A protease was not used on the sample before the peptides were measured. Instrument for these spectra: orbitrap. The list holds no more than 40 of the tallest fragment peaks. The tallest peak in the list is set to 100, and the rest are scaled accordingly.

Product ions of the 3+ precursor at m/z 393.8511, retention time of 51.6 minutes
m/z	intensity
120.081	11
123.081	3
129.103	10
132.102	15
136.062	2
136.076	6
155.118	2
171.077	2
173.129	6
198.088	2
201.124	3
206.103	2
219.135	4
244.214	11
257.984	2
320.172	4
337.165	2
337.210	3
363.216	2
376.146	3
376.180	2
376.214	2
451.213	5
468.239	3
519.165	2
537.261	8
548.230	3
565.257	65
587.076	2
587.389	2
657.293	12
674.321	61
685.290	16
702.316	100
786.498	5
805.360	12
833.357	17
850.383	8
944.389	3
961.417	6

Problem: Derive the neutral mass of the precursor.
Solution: The value is 1178.531 Da, the product of (m/z − 1.00728) and 3.

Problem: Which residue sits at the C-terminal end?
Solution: Leucine or isoleucine [L/I].

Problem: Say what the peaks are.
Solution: 132.10 -> y1 | 219.14 -> y2 | 320.17 -> b2 | 451.21 -> b3 | 565.26 -> b4 | 702.32 -> b5 | 833.36 -> b6 | 961.42 -> b7 | 201.12 -> y2-H2O | 548.23 -> b4-NH3 | 685.29 -> b5-NH3 | 944.39 -> b7-NH3 | 537.26 -> a4 | 674.32 -> a5 | 805.36 -> a6 | 136.08 -> Y immonium

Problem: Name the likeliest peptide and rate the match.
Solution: RYMNHMQSL (99%)

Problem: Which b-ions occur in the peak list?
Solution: b2, b3, b4, b5, b6 and b7.

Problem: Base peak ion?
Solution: The ion observed at m/z 702.316 is b5. It represents the first 5 residues (RYMNH), charge 1+.

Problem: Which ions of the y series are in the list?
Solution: y1 and y2.

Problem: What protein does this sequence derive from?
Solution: E3 ubiquitin-protein ligase ARIH1 (ARIH1, Q9Y4X5), residues 420 to 428.